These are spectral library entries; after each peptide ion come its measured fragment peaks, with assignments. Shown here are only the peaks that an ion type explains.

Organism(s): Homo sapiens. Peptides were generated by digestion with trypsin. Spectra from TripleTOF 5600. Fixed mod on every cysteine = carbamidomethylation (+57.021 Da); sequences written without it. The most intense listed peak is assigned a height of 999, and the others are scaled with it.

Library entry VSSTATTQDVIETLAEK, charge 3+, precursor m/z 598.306
86.10=345 immonium L/I
147.11=122 y1
187.11=150 b2
256.13=384 b3-H2O
276.15=194 y2
326.17=110 int. IET-H2O
344.18=196 int. IET
345.14=136 int. TQD
347.19=319 y3
460.28=172 y4
529.27=145 b6-H2O
561.33=212 y5
630.32=308 b7-H2O
672.35=195 y6-H2O
690.37=469 y6
803.45=999 y7
891.38=374 b9
902.52=323 y8
1017.53=359 y9
1145.59=159 y10
Confidence: secure, 99%

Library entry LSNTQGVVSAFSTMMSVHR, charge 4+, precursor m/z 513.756
86.10=661 immonium L/I
120.08=943 immonium F
175.12=235 y1
303.13=339 int. SNT
312.18=483 y2
315.16=253 b3
481.24=204 y4-NH3
498.28=999 y4
548.26=457 y9++
583.29=224 b6-H2O
584.26=457 b6-NH3
601.29=567 b6
627.30=572 y11++
629.31=999 y5
683.34=403 b7-NH3
700.35=365 b7
743.34=204 y6-NH3
760.36=710 y6
861.41=457 y7
930.43=225 y8-H2O
948.44=833 y8
1095.49=536 y9
Confidence: secure, 99%

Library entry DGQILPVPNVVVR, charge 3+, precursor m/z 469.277
86.10=129 immonium L/I
283.10=145 b3-H2O
301.11=212 b3
311.17=89 int. VPN
342.21=140 y6++
373.26=158 y3
414.20=213 b4
440.28=109 y8++
472.33=261 y4
496.82=104 y9++
510.26=350 b5-NH3
527.28=151 b5
586.37=242 y5
596.34=147 a6
624.34=168 b6
666.39=171 y6-NH3
683.43=999 y6
723.40=131 b7
879.54=140 y8
Confidence: secure, 99%